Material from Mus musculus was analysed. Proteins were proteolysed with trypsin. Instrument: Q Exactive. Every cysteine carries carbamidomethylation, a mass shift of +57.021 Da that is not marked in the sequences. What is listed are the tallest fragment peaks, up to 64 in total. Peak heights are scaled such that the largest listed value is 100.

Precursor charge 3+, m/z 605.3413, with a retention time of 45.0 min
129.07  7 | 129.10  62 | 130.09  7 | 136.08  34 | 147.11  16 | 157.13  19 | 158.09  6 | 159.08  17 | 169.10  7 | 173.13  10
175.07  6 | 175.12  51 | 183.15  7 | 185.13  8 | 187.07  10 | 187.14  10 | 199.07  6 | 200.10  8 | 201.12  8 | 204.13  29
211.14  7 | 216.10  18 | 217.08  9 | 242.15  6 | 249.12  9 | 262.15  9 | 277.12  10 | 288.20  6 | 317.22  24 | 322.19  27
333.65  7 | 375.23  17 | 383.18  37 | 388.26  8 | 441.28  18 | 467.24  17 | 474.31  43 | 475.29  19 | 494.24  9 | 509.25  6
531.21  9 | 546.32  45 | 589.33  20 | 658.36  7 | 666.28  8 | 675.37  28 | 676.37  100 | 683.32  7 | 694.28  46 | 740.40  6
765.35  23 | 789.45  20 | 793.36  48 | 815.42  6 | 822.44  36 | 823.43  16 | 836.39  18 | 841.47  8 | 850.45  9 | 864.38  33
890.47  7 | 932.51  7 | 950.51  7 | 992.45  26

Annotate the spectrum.
a2 = 157.13, y1-NH3 = 158.09, y1 = 175.12, b2 = 185.13, y2 = 262.15, y3 = 375.23, b4 = 441.28, y4 = 474.31, y5 = 589.33, y6-H2O = 658.36, y6 = 676.37, y7 = 789.45

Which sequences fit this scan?
ALKQPLSADTLSDVLSR
Estimated confidence: 99%

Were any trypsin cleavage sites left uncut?
The peptide has 1, after K3.